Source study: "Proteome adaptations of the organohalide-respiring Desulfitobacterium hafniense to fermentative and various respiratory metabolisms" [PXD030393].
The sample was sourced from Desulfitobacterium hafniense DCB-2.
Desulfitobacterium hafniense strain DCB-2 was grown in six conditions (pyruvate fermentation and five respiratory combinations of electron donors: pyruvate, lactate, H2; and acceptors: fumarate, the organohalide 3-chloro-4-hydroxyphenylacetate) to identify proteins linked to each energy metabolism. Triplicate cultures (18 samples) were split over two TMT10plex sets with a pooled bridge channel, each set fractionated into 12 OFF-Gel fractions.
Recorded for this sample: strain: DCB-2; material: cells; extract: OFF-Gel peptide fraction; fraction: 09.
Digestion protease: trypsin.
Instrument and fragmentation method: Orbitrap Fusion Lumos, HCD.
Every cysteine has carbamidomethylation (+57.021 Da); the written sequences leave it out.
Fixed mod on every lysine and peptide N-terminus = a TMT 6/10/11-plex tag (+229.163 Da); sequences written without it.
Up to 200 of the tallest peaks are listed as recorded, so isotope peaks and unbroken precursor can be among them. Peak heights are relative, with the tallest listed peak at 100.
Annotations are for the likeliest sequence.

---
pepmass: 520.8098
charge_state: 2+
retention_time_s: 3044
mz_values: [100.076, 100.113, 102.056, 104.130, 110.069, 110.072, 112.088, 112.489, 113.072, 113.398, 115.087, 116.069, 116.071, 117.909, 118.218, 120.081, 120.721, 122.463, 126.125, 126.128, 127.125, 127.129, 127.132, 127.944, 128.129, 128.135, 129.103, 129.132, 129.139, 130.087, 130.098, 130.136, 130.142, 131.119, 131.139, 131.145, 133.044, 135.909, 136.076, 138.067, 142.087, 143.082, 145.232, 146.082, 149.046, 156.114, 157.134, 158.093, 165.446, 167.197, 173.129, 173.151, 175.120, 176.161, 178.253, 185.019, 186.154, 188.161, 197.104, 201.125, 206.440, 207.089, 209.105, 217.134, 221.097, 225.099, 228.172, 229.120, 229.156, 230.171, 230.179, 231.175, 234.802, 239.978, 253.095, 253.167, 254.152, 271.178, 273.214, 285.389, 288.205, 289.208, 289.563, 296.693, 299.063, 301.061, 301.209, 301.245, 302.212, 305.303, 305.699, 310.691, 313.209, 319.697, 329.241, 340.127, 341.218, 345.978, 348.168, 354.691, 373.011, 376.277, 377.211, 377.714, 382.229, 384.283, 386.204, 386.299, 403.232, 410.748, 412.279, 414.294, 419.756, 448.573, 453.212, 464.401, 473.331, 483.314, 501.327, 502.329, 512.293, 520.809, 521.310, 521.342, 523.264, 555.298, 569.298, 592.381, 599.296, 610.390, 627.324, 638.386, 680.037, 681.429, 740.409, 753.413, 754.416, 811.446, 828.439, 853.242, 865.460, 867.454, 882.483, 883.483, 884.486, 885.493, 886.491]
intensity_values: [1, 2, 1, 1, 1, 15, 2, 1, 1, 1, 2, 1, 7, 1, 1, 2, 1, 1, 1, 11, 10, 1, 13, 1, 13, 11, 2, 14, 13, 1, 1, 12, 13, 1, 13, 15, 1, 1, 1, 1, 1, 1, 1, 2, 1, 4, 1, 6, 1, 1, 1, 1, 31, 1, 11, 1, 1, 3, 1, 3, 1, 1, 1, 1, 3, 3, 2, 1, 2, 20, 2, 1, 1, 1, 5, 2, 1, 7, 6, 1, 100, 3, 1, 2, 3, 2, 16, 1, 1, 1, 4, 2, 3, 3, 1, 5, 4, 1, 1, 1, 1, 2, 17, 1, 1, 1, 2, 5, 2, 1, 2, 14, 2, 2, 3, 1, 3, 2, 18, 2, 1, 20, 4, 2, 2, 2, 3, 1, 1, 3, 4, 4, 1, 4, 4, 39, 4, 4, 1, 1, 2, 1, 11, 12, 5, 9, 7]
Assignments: 175.12 is y1, 288.21 is y2, 403.23 is y3, 627.32 is y5, 740.41 is y6, 301.21 is b1, 414.29 is b2, 501.33 is b3, 638.39 is b4, 319.70 is b4^2+, 753.41 is b5, 377.21 is b5^2+, 158.09 is y1-NH3, 271.18 is y2-NH3, 386.20 is y3-NH3, 523.26 is y4-NH3, 483.31 is b3-H2O, 310.69 is b4-H2O^2+, 273.21 is a1, 386.30 is a2, 473.33 is a3, 610.39 is a4, 512.29 is parent-NH3^2+, 520.81 is parent^2+, 173.13 is internal IS-CO, 197.10 is internal SH-CO, 201.13 is internal IS, 207.09 is internal SH-H2O, 225.10 is internal SH, 229.12 is internal DL, 253.10 is internal HD, 340.13 is internal SHD, 453.21 is internal ISHD, 110.07 is H immonium, 112.09 is R-NH3 immonium, 230.17 is tag ion, 126.13 is reporter ion, 126.13 is reporter ion, 127.13 is reporter ion, 127.13 is reporter ion, 127.13 is reporter ion, 128.13 is reporter ion, 128.14 is reporter ion, 129.13 is reporter ion, 129.14 is reporter ion, 130.14 is reporter ion, 130.14 is reporter ion, 131.14 is reporter ion, 131.15 is reporter ion, 231.18 is tag ion M+1, 289.21 is y2 M+1, 302.21 is b1 M+1, 377.71 is b5^2+ M+1, 502.33 is b3 M+1, 521.31 is parent^2+ M+1, 754.42 is b5 M+1
Best match: AISHDLR
Probability: 99%
Modifications: only the fixed ones
Formula: C42[13C]4H78N13[15N]O13
Calculated mass: 1039.5977 Da
Explained intensity: 74%
Bond coverage: 6 of 6
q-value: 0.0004
Protein match: histidine kinase (Dhaf_4625, B8FXM5)
Location: 283-289
Taxon: Desulfitobacterium hafniense
Observed mass: 1039.605 Da